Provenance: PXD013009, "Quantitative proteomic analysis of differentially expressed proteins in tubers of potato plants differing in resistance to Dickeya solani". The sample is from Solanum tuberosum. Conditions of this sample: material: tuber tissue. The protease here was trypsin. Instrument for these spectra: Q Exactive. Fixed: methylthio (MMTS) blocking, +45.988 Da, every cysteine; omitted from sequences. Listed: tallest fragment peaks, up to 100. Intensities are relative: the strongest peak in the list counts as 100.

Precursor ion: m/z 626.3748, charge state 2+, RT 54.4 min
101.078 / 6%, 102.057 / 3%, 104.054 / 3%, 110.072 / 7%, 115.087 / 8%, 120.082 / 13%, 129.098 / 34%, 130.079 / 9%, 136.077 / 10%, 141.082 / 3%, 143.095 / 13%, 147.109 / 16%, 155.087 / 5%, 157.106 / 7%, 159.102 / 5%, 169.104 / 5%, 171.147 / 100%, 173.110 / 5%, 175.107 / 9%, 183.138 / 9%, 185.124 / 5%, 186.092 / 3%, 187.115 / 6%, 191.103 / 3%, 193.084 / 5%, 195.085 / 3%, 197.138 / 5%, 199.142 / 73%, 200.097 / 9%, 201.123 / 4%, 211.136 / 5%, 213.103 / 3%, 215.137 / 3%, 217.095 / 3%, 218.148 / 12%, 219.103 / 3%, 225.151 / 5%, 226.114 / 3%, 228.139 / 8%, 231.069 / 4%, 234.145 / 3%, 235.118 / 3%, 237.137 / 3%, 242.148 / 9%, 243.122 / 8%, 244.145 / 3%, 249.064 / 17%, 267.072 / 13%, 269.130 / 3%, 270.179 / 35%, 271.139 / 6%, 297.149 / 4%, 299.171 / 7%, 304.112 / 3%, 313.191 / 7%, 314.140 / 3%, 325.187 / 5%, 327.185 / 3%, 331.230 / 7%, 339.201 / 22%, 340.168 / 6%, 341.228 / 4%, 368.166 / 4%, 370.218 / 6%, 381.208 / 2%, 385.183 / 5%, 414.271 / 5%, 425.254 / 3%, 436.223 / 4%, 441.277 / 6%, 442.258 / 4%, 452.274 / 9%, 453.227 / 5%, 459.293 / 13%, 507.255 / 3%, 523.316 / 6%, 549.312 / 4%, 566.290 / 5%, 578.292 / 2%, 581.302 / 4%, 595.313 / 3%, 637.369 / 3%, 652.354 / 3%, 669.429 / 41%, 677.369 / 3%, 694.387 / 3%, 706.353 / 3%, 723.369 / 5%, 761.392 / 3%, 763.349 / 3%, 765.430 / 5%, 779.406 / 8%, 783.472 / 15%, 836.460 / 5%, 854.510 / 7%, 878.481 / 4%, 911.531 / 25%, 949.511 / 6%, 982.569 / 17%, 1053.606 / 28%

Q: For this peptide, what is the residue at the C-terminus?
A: That is lysine (K).

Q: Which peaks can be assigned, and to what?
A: a2 = 171.147; b2 = 199.142; y2-NH3 = 201.123; y2 = 218.148; int. IQ = 242.148; b3 = 270.179; int. AAGA = 271.139; int. VAAG = 299.171; int. NPI = 325.187; y3 = 331.230; int. PIQ = 339.201; y4 = 459.293; b7-NH3 = 566.290; y6 = 669.429; y7 = 783.472; y8 = 854.510; y9 = 911.531; y10 = 982.569; y11 = 1053.606

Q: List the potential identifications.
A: VVAAGANPIQIAK (confident, 99%)

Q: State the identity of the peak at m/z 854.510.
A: The peak at m/z 854.510 belongs to y8, i.e. the last 8 residues (ANPIQIAK), charge 1+.

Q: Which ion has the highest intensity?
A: At m/z 171.147: a2, corresponding to the first 2 residues (VV), charge 1+, minus CO.